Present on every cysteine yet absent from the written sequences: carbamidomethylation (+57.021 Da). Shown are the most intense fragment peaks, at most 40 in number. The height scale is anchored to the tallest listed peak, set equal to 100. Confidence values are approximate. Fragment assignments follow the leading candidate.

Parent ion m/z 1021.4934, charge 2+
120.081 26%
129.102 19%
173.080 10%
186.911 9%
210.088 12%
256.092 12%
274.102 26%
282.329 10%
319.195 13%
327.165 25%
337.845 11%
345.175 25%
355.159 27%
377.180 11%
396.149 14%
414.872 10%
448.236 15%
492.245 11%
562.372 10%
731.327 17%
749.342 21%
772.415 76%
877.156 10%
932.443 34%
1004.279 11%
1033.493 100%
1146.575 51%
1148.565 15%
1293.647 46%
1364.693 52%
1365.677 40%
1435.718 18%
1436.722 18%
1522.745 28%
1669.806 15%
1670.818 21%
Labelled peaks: y3 +TAK = 319.20, y4 +E = 448.24, y7 +PNL = 772.42, y8 +C = 932.44, y9 +T = 1033.49, y10 +I = 1146.58, y11 +F = 1293.65, y12 +A = 1364.69, y13 +A = 1435.72, y14 +S = 1522.75, y15 +F = 1669.81, b3 +ESG = 274.10, b8 = 749.34, y1-18 = 129.10, b3-18 = 256.09, b4-18 = 355.16, b8-18 = 731.33, internal-FSAA = 377.18, imm(F) = 120.08, y13 13C = 1436.72, y15 13C = 1670.82
Top candidate: ESGVFSAAFITCPNLETAK
Match confidence: very likely, 90%
Other contenders: none
PTMs: only the fixed ones; Formula: C90H140N22O30S; Monoisotopic mass: 2040.9826 Da; Matched intensity: 74%; Bond coverage: 12 of 18; Precursor neutral mass: 2040.972 Da; Peptide ends: one end was not made by the enzyme; Residues whose order the peaks leave open: E1-G3, P13-L15, T17-K19

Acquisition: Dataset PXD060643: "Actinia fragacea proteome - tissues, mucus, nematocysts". The sample derives from Actinia fragacea. The sample: extract: SDT buffer protein extract, trypsin digest. Protease used: trypsin. The mass spectrometer used for acquisition was Q Exactive HF.